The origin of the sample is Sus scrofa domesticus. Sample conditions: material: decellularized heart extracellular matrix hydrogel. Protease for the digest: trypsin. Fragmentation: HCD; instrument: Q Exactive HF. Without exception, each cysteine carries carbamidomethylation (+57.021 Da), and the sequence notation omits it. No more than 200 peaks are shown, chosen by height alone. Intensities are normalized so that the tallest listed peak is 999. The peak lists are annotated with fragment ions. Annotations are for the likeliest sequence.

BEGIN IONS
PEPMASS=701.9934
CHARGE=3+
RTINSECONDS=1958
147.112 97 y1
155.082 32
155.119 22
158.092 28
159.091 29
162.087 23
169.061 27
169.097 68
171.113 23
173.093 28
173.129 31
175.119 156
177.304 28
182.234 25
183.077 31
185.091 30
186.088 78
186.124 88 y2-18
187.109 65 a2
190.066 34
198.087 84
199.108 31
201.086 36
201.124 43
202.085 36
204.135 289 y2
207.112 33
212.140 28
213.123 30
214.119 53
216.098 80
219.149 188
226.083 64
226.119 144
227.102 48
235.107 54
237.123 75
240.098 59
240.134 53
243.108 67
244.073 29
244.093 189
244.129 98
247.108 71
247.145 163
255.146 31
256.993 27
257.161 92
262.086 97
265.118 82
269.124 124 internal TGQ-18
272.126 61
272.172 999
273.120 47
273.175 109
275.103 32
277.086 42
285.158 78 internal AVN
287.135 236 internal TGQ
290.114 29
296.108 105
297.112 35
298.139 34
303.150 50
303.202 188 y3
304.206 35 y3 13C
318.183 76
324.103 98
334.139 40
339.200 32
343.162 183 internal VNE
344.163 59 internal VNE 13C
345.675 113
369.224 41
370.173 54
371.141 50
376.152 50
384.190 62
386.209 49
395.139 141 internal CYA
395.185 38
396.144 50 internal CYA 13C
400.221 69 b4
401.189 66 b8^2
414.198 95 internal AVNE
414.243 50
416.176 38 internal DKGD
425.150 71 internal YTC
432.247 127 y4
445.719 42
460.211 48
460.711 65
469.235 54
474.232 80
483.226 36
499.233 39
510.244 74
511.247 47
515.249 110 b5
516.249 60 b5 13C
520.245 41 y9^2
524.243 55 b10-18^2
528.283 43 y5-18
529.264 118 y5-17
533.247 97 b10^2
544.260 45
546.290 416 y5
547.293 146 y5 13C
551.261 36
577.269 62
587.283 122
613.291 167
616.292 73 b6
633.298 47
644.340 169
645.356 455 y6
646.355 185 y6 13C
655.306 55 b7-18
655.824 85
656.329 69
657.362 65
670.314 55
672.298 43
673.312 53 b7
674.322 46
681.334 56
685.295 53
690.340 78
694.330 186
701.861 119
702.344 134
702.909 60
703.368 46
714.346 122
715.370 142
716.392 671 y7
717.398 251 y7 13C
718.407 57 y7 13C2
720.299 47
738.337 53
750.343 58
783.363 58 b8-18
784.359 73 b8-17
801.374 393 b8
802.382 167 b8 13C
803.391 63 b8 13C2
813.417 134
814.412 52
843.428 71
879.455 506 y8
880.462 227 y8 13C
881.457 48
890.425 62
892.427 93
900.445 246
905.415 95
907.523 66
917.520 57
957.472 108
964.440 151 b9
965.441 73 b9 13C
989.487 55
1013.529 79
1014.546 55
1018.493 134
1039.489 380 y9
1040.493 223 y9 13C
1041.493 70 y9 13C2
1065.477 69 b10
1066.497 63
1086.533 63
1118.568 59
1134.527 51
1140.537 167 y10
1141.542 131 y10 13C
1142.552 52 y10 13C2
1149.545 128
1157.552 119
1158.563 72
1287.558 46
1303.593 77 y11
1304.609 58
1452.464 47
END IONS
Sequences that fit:
  VDKGDTGQYTCYAVNEVGK (0.99)
Molecular formula: C89H138N24O33S
Calculated mass: 2102.9579 Da
Precursor mass error: +0.2 ppm
Share of listed intensity explained: 45%
Bond coverage: 15 of 18
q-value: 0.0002
Precursor neutral mass: 2102.958 Da
Order not fixed by the main ion series: V1-G4
Another precursor seems to contribute: VFAENQAGLSDPR (2+), giving 175.119 [y1]; 247.145 [b2]; 272.172 [y2]; 318.183 [b3]; 474.232 [y4]; 644.340 [y6]; 715.370 [y7]; 843.428 [y8]; 957.472 [y9]; 1157.552 [y11]